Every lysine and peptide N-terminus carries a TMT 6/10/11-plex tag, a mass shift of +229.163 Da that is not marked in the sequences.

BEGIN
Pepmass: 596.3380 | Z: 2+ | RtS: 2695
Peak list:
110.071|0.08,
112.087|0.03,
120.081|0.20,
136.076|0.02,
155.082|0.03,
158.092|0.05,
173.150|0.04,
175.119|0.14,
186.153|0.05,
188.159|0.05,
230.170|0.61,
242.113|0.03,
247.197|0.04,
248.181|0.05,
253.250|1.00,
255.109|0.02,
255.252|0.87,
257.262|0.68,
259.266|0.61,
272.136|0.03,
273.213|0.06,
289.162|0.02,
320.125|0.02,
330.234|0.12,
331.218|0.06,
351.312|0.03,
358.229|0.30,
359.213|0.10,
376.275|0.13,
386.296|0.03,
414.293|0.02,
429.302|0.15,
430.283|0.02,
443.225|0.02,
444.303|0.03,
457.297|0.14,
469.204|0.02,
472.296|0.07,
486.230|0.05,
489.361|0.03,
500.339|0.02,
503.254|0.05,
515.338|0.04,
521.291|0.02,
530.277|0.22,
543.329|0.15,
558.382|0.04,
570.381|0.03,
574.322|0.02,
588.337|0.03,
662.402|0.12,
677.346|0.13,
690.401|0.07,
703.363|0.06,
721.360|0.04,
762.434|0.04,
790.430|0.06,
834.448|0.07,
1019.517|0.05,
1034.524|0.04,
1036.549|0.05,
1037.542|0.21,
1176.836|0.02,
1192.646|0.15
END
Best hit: QGDFLLNR, secure, 99%
Molecular formula: C50[13C]4H87N14[15N]O15; Intensity explained: 27%; Backbone bonds with an ion: 6 of 7; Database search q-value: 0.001; Protein: 26S proteasome regulatory subunit RPN7 (KIW84_041995, A0A9D4XE58); Position in protein: 371-378; Order not shown by the fragments: G2-D3
Assigned peaks: 112.087 (immonium R-NH3); 120.081 (immonium F); 158.092 (y1-NH3); 175.119 (y1); 230.170 (whole tag); 272.136 (y2-NH3); 289.162 (y2); 330.234 (a1); 358.229 (b1); 530.277 (b3); 662.402 (y5); 677.346 (b4); 762.434 (a5); 790.430 (b5); 834.448 (y7)

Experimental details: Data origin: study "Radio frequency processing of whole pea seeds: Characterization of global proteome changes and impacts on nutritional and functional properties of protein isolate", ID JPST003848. The sample comes from Lathyrus oleraceus subsp. oleraceus. The sample: material: seed protein isolate. Proteins were proteolysed with trypsin. Which instrument? Q Exactive.